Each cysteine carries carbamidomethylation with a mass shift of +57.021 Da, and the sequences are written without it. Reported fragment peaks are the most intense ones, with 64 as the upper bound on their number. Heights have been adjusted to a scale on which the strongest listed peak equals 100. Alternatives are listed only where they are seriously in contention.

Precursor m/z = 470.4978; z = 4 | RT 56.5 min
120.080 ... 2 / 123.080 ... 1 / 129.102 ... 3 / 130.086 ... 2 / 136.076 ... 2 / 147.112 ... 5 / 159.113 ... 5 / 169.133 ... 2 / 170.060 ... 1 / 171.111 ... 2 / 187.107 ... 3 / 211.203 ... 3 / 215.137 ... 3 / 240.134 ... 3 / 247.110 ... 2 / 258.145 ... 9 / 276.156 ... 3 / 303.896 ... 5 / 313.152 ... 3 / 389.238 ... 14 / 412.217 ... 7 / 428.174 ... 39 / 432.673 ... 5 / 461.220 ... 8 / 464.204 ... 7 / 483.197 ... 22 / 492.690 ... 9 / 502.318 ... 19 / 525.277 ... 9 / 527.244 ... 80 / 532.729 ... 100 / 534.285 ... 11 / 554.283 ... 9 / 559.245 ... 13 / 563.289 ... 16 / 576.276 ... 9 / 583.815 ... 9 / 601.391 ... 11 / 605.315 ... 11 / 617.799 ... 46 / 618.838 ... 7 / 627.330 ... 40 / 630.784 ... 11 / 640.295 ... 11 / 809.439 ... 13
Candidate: VPTNDVSVVDLTVLLEK plus a potassium ion in place of a proton (+37.956 Da), site not determined [90%]
Measured neutral mass: 1877.962 Da
Marked peaks: {"147.112": "y1", "276.156": "y2", "389.238": "y3", "502.318": "y4", "601.391": "y5", "534.285": "y9^2", "583.815": "y10^2", "627.330": "y11^2", "412.217": "b4", "527.244": "b5", "129.102": "y1-H2O", "130.086": "y1-NH3", "258.145": "y2-H2O", "525.277": "y9-H2O^2", "169.133": "a2", "313.152": "internal PTN", "428.174": "internal PTND"}

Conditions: In terms of species, the sample is from Polytomella sp. SAG 198.80. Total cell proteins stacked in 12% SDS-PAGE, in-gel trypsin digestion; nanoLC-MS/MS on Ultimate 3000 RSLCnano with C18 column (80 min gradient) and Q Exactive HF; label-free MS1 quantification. Experimental condition: strain: SAG 198.80; material: cells; medium: HAP medium with acetate (1 gC/L); time: exponential growth phase. Proteins were subjected to digestion with trypsin. Which instrument? Q Exactive HF.